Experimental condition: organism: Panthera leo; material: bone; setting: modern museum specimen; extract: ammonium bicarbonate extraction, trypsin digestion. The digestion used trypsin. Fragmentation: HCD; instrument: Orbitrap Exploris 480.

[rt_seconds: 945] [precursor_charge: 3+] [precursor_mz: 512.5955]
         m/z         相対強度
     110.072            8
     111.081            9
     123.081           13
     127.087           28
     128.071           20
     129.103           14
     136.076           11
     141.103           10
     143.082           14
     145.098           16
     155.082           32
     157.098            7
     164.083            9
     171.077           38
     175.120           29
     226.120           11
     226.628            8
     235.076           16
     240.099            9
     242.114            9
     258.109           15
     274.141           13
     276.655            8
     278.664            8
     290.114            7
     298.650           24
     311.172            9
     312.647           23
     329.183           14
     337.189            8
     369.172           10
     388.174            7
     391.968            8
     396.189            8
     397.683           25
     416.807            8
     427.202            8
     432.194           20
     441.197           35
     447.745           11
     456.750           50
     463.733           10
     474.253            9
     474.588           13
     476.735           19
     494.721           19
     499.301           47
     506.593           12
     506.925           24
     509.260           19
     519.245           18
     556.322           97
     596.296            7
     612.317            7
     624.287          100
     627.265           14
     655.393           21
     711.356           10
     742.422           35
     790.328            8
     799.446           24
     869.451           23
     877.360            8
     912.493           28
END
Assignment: DGRTGHP[+15.9949]GSVGPAGVR - 0.40
Precursor neutral mass: 1534.765 Da
Annotated peaks: {"175.12": "y1", "499.30": "y5", "556.32": "y6", "278.66": "y6^2", "655.39": "y7", "742.42": "y8", "799.45": "y9", "912.49": "y10", "456.75": "y10^2", "474.25": "y15^3", "624.29": "b6", "312.65": "b6^2", "369.17": "b7^2", "397.68": "b8^2", "441.20": "b9^2", "519.25": "b11^2", "447.75": "y10-H2O^2", "432.19": "b9-H2O^2", "596.30": "a6", "506.59": "p-H2O^3", "506.93": "p-NH3^3", "127.09": "internal GP-CO", "129.10": "internal VG-CO", "143.08": "internal P[+15.9949]G-CO", "155.08": "internal GP", "157.10": "internal VG", "171.08": "internal P[+15.9949]G", "226.12": "internal GPA", "240.10": "internal P[+15.9949]GS-H2O", "258.11": "internal P[+15.9949]GS", "110.07": "H immonium", "474.59": "y15^3+i"}